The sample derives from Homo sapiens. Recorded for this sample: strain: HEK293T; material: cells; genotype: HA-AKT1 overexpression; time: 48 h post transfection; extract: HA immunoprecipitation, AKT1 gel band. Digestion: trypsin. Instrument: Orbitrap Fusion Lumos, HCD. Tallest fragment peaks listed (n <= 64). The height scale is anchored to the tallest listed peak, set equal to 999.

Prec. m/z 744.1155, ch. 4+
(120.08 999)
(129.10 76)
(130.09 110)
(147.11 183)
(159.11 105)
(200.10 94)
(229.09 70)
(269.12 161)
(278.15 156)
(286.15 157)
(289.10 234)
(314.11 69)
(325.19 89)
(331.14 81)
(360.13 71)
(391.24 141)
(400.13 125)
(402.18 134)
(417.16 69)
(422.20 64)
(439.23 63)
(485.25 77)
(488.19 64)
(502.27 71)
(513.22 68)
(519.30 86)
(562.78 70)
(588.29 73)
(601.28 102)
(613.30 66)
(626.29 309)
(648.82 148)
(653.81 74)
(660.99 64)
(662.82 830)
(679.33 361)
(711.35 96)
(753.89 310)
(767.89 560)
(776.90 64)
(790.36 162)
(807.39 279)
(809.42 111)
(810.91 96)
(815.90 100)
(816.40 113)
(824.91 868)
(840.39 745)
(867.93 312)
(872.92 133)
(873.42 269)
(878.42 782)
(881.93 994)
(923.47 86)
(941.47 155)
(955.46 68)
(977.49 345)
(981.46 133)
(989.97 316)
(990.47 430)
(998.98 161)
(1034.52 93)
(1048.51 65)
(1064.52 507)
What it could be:
1. ERPQDVDQREAPLNNFSVAQC(cam)QLMK (99%)
Elemental formula: C124H201N39O42S2; Precursor error: +3.2 ppm; Matched intensity: 84%; Cleavages seen: 18 of 24; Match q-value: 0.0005; Protein match: RAC-alpha serine/threonine-protein kinase (AKT1, P31749); Location: 40-64; Species: Homo sapiens; Measured neutral mass: 2972.433 Da
Labelled peaks: 120.08 = immonium F; 881.93 = b15(2+); 824.91 = b14(2+); 662.82 = b11(2+); 878.42 = y7; 840.39 = b7; 767.89 = b13(2+); 1064.52 = y9; 990.47 = b17-NH3(2+); 679.33 = y5; 977.49 = y8; 989.97 = b17-H2O(2+); 626.29 = b5; 807.39 = y6; 873.42 = b15-NH3(2+); 289.10 = int. QC(cam); 147.11 = y1; 790.36 = y6-NH3; 269.12 = b2-NH3; 998.98 = b17(2+); 286.15 = b2; 278.15 = y2; 391.24 = y3; 402.18 = int. C(cam)QL; 872.92 = b15-H2O(2+); 816.40 = b14-H2O(2+)+i; 130.09 = y1-NH3; 815.90 = b14-H2O(2+); 711.35 = b12(2+); 200.10 = int. AQ; 325.19 = int. PLN; 519.30 = y4; 485.25 = int. QREA; 129.10 = y1-H2O; 653.81 = b11-H2O(2+); 588.29 = b15(3+); 502.27 = y4-NH3; 360.13 = int. AQC(cam); 229.09 = int. NN; 562.78 = b9(2+); 417.16 = int. QC(cam)Q; 955.46 = b16(2+); 1048.51 = b18(2+); 488.19 = int. AQC(cam)Q; 439.23 = int. PLNN